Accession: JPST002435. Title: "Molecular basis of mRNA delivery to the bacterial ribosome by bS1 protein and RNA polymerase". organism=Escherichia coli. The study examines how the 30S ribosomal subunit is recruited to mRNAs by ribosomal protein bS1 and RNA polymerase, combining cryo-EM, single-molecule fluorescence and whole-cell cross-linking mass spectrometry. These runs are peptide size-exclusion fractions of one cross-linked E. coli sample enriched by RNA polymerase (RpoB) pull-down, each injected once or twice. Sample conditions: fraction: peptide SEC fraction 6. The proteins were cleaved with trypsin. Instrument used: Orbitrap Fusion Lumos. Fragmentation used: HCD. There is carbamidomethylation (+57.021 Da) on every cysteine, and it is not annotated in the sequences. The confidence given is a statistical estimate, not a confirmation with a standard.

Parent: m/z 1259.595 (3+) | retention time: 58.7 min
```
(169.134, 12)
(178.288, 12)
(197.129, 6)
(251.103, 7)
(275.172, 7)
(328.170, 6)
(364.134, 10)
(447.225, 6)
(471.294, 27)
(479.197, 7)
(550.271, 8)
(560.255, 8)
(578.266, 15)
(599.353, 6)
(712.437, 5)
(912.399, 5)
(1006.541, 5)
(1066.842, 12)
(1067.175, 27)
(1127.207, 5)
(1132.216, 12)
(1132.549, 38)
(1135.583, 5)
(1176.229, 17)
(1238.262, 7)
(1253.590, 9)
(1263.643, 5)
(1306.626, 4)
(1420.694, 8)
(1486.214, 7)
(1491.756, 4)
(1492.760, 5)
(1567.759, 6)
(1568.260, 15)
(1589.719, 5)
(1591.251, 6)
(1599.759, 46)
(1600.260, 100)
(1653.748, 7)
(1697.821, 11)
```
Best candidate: YSMPVPMMNIINGGEHADNNVDIQEFM(ox)IQPVGAK as its M+1 isotope
Confidence: moderate
Next best: YSMPVPMMN(deam)IINGGEHADNNVDIQEFM(ox)IQPVGAK, very weak
Source protein: Enolase (eno, P0A6Q1)
Residues: 144-177
Taxon: Escherichia coli
Measured neutral mass: 3775.763 Da (M+1 peak)
Assignments (best match): y3 275.172, y5 471.294, y6 599.353, y7 712.437, y9 1006.541, y10 1135.583, y11 1263.643, y13 1491.756, y24²⁺ 1306.626, y29²⁺ 1599.759, y31²⁺ 1697.821, y31³⁺ 1132.216, b2 251.103, b4 479.197, b5 578.266, y29-CH4SO²⁺ 1567.759, y29-NH3²⁺ 1591.251, b3-H2O 364.134, b5-H2O 560.255, a5 550.271, precursor-NH3³⁺ 1253.590, internal MPV 328.170, y31³⁺ 13C 1132.549, y13 13C 1492.760, y29-CH4SO²⁺ 13C 1568.260, y29²⁺ 13C 1600.260